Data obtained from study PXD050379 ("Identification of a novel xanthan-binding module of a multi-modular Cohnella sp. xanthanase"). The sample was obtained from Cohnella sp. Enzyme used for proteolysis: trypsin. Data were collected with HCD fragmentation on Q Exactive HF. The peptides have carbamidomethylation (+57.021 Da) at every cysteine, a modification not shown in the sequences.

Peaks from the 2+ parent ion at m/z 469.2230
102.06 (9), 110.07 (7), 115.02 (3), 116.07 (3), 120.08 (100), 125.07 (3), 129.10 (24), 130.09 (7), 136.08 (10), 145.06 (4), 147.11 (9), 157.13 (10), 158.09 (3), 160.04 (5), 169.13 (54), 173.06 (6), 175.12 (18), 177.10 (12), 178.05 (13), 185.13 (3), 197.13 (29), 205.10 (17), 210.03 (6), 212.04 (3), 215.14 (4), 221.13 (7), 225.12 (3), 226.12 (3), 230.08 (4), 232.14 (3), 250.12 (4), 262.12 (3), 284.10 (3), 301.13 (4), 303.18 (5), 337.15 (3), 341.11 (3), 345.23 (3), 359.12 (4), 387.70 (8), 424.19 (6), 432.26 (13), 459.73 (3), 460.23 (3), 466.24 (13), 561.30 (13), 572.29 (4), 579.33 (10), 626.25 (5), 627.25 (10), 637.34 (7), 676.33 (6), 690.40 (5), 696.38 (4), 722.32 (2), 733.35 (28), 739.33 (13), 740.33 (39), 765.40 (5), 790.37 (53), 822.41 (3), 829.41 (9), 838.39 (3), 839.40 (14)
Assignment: DGGELYQR
Est. probability: 0.90
Mods: none; Molecular formula: C39H60N12O15; Monoisotopic mass: 936.4301 Da; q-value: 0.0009; Protein: Adenylate kinase (adk, A0A3D9HUR2); Protein positions: 153-160; Neutral mass: 936.431 Da; Residues whose order the peaks leave open: none
Fragment matches:
| m/z | ion |
|---|---|
| 175.12 | y1 |
| 303.18 | y2 |
| 466.24 | y3 |
| 579.33 | y4 |
| 765.40 | y6 |
| 822.41 | y7 |
| 173.06 | b2 |
| 230.08 | b3 |
| 359.12 | b4 |
| 158.09 | y1-NH3 |
| 341.11 | b4-H2O |
| 145.06 | a2 |
| 102.06 | imm(E) |
| 136.08 | imm(Y) |